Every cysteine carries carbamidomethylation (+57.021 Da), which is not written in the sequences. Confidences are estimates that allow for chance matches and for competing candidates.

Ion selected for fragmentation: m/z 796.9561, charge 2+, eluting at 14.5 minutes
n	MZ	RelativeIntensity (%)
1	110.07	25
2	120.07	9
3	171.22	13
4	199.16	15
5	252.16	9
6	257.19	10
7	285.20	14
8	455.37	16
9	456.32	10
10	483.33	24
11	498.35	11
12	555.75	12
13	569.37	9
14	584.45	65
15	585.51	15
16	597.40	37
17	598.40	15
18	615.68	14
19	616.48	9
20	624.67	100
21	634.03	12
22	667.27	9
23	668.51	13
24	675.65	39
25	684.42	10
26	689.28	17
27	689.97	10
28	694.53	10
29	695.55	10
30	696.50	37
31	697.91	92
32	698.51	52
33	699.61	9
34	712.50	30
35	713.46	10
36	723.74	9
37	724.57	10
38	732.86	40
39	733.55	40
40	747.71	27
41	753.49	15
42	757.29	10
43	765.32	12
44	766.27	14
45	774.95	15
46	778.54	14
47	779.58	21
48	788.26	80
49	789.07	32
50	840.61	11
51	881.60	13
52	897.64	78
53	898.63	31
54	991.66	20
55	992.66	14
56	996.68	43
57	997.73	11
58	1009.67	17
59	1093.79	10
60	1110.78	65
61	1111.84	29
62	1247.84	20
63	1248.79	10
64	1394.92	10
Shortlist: {"VVFHNVGKQPSRPK": 0.99}
PTMs: none | Molecular formula: C72H117N23O18 | Calculated monoisotopic mass: 1591.8947 Da | Precursor mass error: +1.9 ppm | Matched intensity: 70% | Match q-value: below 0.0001 | Protein: Ribosomal protein RPL34 (RPL34, A0A125YXF3)
What each peak is:
584.45  y5
712.50  y6
840.61  y7
897.64  y8
996.68  y9
1110.78  y10
1247.84  y11
624.67  y11(2+)
1394.92  y12
697.91  y12(2+)
747.71  y13(2+)
199.16  b2
483.33  b4
597.40  b5
696.50  b6
753.49  b7
881.60  b8
1009.67  b9
675.65  b12(2+)
694.53  y6-H2O
991.66  b9-H2O
171.22  a2
455.37  a4
569.37  a5
668.51  a6
788.26  prec-H2O(2+)
110.07  immonium H
120.07  immonium F
585.51  y5 iso1
598.40  b5 iso1
713.46  y6 iso1
898.63  y8 iso1
997.73  y9 iso1
1111.84  y10 iso1
1248.79  y11 iso1

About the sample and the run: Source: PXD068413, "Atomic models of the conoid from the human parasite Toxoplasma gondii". The sample is from Toxoplasma gondii. Digestion enzyme: trypsin. The peptides were measured on Orbitrap Eclipse. Expect fragment mass errors of up to 0.5 m/z.